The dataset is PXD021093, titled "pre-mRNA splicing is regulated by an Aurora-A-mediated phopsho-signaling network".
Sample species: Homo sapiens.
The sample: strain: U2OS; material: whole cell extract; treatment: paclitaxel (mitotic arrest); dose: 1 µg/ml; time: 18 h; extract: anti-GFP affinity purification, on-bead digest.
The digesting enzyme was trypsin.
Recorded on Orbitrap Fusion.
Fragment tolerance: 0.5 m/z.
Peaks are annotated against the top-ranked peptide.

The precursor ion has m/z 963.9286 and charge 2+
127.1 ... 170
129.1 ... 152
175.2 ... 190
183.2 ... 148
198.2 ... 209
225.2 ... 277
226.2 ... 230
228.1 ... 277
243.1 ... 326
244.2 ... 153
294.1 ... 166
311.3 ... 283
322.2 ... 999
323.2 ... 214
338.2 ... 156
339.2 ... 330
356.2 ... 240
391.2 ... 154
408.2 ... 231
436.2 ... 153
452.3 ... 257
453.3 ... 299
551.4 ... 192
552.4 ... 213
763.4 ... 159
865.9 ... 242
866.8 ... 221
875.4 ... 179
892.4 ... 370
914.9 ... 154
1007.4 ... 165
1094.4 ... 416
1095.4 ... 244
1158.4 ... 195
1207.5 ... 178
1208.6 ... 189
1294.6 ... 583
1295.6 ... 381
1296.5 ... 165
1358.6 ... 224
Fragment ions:
ion	m/z
y1 +R	175.2
y2 +F	322.2
y9	1158.4
y11 +SL	1358.6
b2 +QN	243.1
b3 +L	356.2
b2-H2O	225.2
b3-H2O	338.2
b3-NH3	339.2
b4-H2O	452.3
b4-NH3	453.3
b5-H2O	551.4
b5-NH3	552.4
Interpretation: QNLNVSLSDEM[+15.9949]NEDFR (90%)
Modifications: oxidation on M11; Chemical formula: C78H123N23O32S; Precursor mass error: +0.1 ppm; Cleavages seen: 6 of 15; Protein's organism: Homo sapiens; Precursor neutral mass: 1925.843 Da